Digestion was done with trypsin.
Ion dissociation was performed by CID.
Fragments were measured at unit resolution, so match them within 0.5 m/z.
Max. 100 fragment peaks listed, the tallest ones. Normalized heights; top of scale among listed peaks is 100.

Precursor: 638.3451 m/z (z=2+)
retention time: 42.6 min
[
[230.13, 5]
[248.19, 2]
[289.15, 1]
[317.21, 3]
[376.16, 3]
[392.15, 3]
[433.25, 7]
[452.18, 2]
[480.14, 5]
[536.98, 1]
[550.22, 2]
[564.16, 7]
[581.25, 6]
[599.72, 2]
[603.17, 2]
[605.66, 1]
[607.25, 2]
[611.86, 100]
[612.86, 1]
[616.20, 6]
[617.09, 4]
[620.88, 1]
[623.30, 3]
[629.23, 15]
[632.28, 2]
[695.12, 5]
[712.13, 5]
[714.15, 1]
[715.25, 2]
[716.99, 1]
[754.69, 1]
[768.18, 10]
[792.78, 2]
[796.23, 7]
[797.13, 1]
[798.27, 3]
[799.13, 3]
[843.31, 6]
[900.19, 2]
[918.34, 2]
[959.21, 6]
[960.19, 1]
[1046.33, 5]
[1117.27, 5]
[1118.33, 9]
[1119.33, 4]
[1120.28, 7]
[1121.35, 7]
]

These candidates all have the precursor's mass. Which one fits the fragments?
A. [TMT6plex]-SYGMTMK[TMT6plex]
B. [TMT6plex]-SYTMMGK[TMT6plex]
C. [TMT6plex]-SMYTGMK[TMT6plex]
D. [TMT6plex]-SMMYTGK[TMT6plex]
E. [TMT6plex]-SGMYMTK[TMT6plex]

It's B: [TMT6plex]-SYTMMGK[TMT6plex]. Counting the matched b and y ions gives 7 for A, 12 for B, 7 for C, 7 for D and 7 for E.

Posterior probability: 99%
Peak annotations: 317.21 b1; 376.16 y1; 433.25 y2; 480.14 b2; 564.16 y3; 581.25 b3; 629.23 precursor-18^2; 712.13 b4; 796.23 y5; 797.13 y5 iso1; 843.31 b5; 959.21 y6; 960.19 y6 iso1